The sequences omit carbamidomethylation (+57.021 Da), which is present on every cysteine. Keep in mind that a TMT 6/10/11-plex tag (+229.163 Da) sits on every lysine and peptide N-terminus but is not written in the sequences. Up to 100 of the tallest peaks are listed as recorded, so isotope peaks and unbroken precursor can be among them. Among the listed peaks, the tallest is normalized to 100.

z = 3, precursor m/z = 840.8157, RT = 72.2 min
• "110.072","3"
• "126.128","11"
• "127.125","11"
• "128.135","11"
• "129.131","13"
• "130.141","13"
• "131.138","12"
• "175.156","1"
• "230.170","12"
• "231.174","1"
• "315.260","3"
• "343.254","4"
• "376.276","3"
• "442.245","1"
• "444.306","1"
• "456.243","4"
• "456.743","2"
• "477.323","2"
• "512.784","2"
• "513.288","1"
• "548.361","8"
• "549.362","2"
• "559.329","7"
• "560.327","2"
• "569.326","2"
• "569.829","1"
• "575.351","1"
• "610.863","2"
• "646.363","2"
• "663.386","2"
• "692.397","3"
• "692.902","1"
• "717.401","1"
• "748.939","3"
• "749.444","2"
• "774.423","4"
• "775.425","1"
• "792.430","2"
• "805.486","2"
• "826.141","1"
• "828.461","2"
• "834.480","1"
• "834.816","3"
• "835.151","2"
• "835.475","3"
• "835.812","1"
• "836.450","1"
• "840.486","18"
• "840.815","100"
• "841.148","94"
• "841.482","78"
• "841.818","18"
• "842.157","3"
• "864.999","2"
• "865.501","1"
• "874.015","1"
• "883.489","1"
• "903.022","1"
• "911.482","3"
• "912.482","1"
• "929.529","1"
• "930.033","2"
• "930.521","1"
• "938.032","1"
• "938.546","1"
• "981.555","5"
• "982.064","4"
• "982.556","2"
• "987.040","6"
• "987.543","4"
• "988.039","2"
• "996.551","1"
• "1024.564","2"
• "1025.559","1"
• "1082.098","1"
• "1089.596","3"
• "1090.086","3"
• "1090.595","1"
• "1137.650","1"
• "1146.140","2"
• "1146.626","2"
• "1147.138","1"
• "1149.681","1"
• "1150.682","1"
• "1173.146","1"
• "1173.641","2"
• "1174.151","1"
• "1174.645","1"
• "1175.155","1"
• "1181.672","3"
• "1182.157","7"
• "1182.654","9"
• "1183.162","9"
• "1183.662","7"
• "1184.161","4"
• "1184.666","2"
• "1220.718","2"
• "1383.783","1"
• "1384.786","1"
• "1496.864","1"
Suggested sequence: ITDSAGHILYAKEDATK
Confidence: confident
Close rivals: none in contention
Precursor mass error: +1.9 ppm
Bond coverage: 16 of 16
From protein: Transmembrane emp24 domain-containing protein 10 (Tmed10, Q9D1D4)
Position in protein: 76-92
Protein's organism: Mus musculus
Observed mass: 2519.425 Da
Peak labels: 110.072 is immonium H | 126.128 is reporter | 127.125 is reporter | 128.135 is reporter | 129.131 is reporter | 130.141 is reporter | 131.138 is reporter | 230.170 is whole tag | 231.174 is whole tag iso1 | 315.260 is a1 | 343.254 is b1 | 376.276 is y1 | 444.306 is b2 | 456.243 is b7 2+ | 456.743 is b7 2+ iso1 | 477.323 is y2 | 512.784 is b8 2+ | 513.288 is b8 2+ iso1 | 548.361 is y3 | 549.362 is y3 iso1 | 559.329 is b3 | 560.327 is b3 iso1 | 569.326 is b9 2+ | 569.829 is b9 2+ iso1 | 575.351 is y6 2+ | 610.863 is y7 2+ | 646.363 is b4 | 663.386 is y4 | 692.397 is y8 2+ | 692.902 is y8 2+ iso1 | 717.401 is b5 | 748.939 is y9 2+ | 749.444 is y9 2+ iso1 | 774.423 is b6 | 775.425 is b6 iso1 | 792.430 is y5 | 805.486 is y10 2+ | 834.816 is precursor-H2O 3+ | 835.151 is precursor-H2O 3+ iso1 | 840.815 is precursor 3+ | 841.148 is precursor 3+ iso1 | 841.482 is precursor 3+ iso2 | 841.818 is precursor 3+ iso3 | 864.999 is b12 2+ | 865.501 is b12 2+ iso1 | 874.015 is y11 2+ | 911.482 is b7 | 912.482 is b7 iso1 | 929.529 is b13 2+ | 930.033 is b13 2+ iso1 | 938.032 is y13 2+ | 981.555 is y14 2+ | 982.064 is y14 2+ iso1 | 987.040 is b14 2+ | 987.543 is b14 2+ iso1 | 988.039 is b14 2+ iso2 | 1024.564 is b8 | 1025.559 is b8 iso1 | 1089.596 is y16 2+ | 1137.650 is b9 | 1149.681 is y6 | 1150.682 is y6 iso1 | 1220.718 is y7 | 1383.783 is y8 | 1384.786 is y8 iso1 | 1496.864 is y9

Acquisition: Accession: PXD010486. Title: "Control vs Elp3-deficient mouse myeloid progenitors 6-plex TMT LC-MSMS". The sample was taken from Mus musculus. FACS-sorted Lin- Sca1- Kit+ cells; RIPA lysis, methanol-chloroform precipitation, TCEP/iodoacetamide, trypsin; TMT 6-plex labelling, offline C18 reversed-phase fractionation into 10 pools; nanoLC C18, Q Exactive Plus, top-20 DDA HCD. The protease used was trypsin.